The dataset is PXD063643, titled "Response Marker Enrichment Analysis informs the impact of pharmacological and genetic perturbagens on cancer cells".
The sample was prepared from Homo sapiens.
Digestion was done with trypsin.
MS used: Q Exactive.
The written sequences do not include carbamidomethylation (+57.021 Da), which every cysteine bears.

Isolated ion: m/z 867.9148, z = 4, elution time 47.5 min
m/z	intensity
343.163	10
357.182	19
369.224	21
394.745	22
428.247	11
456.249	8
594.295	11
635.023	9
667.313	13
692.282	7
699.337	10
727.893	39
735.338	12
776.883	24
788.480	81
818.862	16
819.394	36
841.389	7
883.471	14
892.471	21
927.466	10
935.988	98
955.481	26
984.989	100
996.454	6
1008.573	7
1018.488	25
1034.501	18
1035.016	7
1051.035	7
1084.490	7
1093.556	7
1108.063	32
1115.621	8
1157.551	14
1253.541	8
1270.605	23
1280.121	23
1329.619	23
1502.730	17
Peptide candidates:
1. IADGVNEINTENMVSSIEPEKQDS(+79.97)PPPKPPR (0.90)
Mods: phosphorylation on S24
Calculated mass: 3467.6280 Da
Mass error: +0.6 ppm
Intensity explained: 70%
Cleavages seen: 11 of 30
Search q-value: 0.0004
From protein: Tyrosine-protein phosphatase non-receptor type 12 (PTPN12, Q05209)
Residues: 309-339
Organism: Homo sapiens
Residues whose order the peaks leave open: I1-G4, N6-E7, I8-N12, S15-I17, P19-D23, P25-K28, P29-R31
Assignments:
343.163 int(VNE)
357.182 b4
369.224 y3
394.745 y7²⁺
456.249 b5
699.337 b7
727.893 y13-H3PO4²⁺
776.883 y13²⁺
788.480 y7
841.389 y14²⁺
892.471 y16-H3PO4²⁺
935.988 y17-H3PO4²⁺
955.481 y8
984.989 y17²⁺
1034.501 y18²⁺
1051.035 y19-H3PO4²⁺
1108.063 y20-H3PO4²⁺
1253.541 b12-NH3
1270.605 b12
1280.121 y23-H3PO4²⁺